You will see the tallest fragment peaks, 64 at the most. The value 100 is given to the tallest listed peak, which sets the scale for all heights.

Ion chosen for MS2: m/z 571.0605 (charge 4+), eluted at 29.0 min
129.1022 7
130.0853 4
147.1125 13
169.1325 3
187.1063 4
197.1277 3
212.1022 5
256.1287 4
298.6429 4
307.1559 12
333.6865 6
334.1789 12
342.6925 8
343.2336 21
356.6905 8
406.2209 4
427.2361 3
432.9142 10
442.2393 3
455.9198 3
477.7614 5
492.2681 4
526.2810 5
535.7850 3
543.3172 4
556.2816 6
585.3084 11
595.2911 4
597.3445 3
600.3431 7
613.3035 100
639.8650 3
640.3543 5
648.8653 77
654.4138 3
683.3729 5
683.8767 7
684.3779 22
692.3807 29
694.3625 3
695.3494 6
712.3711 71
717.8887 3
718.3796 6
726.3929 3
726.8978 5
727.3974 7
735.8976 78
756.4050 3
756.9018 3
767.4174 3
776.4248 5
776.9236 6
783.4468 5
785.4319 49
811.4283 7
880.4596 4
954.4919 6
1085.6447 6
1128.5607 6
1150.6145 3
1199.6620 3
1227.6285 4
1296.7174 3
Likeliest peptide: RPTSNGVVSSPNSTSRPTLPVK [confident]
Modifications: none
Molecular formula: C96H165N31O33
Monoisotopic mass: 2280.2186 Da
Error: -2.5 ppm
Bonds covered: 12 of 21
Neutral mass: 2280.213 Da
Stretches of unproven order: R1-S4, S13-R16, P17-L19, P20-V21
Interpreted peaks:
147.11 y1
343.23 y3
654.41 y6
543.32 y10++
1199.66 y11
600.34 y11++
1296.72 y12
648.87 y12++
432.91 y12+++
692.38 y13++
735.90 y14++
785.43 y15++
442.24 b4
556.28 b5
613.30 b6
307.16 b6++
712.37 b7
356.69 b7++
406.22 b8++
129.10 y1-H2O
130.09 y1-NH3
639.87 y12-H2O++
640.35 y12-NH3++
683.37 y13-H2O++
726.90 y14-H2O++
776.42 y15-H2O++
776.92 y15-NH3++
595.29 b6-H2O
298.64 b6-NH3++
694.36 b7-H2O
695.35 b7-NH3
880.46 b9-H2O
585.31 a6
684.38 a7
169.13 int. PV-CO
187.11 int. VS
197.13 int. PV
212.10 int. PN
683.88 y13-H2O++ 13C
727.40 y14-H2O++ 13C

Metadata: Conditions of this sample: run type: standard. Method used for fragmentation: HCD. No biological sample was used; the peptides were synthesised.